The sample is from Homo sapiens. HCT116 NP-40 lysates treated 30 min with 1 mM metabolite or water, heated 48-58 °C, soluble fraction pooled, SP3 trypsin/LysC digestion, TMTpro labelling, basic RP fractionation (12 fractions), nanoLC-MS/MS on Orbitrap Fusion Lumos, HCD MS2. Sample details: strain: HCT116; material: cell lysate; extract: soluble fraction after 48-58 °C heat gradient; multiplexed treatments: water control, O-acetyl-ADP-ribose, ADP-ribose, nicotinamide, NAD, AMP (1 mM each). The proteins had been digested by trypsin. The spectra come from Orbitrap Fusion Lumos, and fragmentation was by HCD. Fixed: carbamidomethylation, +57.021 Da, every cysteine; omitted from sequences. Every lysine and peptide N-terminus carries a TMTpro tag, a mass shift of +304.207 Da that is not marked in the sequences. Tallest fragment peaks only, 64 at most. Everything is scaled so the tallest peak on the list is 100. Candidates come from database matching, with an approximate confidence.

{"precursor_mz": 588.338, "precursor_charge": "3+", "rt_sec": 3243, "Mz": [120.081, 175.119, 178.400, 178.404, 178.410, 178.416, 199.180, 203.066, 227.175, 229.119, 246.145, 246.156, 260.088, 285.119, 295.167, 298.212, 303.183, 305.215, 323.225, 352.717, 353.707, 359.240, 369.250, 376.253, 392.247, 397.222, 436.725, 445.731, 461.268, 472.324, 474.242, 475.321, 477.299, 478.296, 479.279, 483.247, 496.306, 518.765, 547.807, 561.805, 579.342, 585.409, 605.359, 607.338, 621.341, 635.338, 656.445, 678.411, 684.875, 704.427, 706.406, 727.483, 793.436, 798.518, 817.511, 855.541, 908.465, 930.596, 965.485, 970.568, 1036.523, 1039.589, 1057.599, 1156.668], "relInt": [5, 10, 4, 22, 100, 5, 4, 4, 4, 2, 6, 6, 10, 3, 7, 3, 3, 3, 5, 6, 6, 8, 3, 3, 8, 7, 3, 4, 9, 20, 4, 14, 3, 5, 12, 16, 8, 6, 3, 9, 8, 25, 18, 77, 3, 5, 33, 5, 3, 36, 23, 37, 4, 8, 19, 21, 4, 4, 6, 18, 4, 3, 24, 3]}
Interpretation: SSQVSDGAAAILLAR (firm)
Molecular formula: C69[13C]7H132N20[15N]2O25; Monoisotopic mass: 1761.9910 Da; Matched intensity: 54%; Bond coverage: 14 of 14; Neutral mass: 1761.992 Da; Peptide ends: one end was not made by the enzyme
Labelled peaks:
| m/z | ion |
|---|---|
| 607.338 | b3 |
| 727.483 | y7 |
| 656.445 | y6 |
| 585.409 | y5 |
| 1057.599 | y11 |
| 706.406 | b4 |
| 855.541 | y9 |
| 472.324 | y4 |
| 970.568 | y10 |
| 479.279 | b2 |
| 260.088 | int. SDG |
| 175.119 | y1 |
| 461.268 | b2-18 |
| 359.240 | y3 |
| 798.518 | y8 |
| 579.342 | a3 |
| 392.247 | b1 |
| 965.485 | b7 |
| 246.156 | y2 |
| 678.411 | a4 |
| 908.465 | b6 |
| 793.436 | b5 |
| 227.175 | int. IL |
| 203.066 | int. SD |
| 1036.523 | b8 |
| 199.180 | int. IL-28 |
| 1156.668 | y12 |
| 305.215 | cleaved tag |
| 1039.589 | y11-18 |
| 298.212 | int. AIL |
| 369.250 | int. AAIL |